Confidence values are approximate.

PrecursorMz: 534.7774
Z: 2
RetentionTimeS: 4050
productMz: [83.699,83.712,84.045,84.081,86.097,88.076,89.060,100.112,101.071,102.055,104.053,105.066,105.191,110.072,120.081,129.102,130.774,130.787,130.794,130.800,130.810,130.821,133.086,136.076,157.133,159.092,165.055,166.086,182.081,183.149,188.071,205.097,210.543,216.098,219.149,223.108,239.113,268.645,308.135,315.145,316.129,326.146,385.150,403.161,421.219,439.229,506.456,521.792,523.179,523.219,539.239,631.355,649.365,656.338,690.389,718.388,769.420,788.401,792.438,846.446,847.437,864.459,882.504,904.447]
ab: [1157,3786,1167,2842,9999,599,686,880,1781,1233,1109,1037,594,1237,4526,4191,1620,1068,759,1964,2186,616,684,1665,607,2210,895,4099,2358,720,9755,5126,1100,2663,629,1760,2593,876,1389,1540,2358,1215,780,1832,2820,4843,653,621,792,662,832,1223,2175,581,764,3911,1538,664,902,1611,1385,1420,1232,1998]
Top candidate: THSLPISQW - 99%
Mods: none
Formula: C49H73N13O14
Theoretical neutral mass: 1067.5400 Da
Precursor mass error: +0.2 ppm
Matched intensity: 43%
Bonds covered: 6 of 8
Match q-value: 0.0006
Protein's organism: Homo sapiens
Precursor neutral mass: 1067.540 Da
Annotated peaks: imm. L/I = 86.097, y1 = 205.097, b4 = 439.229, b7-H2O = 718.388, b4-H2O = 421.219, b2 = 239.113, y2-NH3 = 316.129, imm. W = 159.092, b6 = 649.365, y3-NH3 = 403.161, imm. Q = 101.071, b8-H2O = 846.446, y2-H2O = 315.145, b8 = 864.459, b3-H2O = 308.135, b8-NH3 = 847.437, imm. H = 110.072, b6-H2O = 631.355, b3 = 326.146, imm. Q-NH3 = 84.045, b5++ = 268.645

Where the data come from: The material is from Homo sapiens. Sample details: material: lung tumor tissue; clinical group: non-small cell lung carcinoma; extract: MHC class I immunoprecipitation (W6/32), eluted peptides. The samples were not digested with a protease. Mass spectrometer: orbitrap.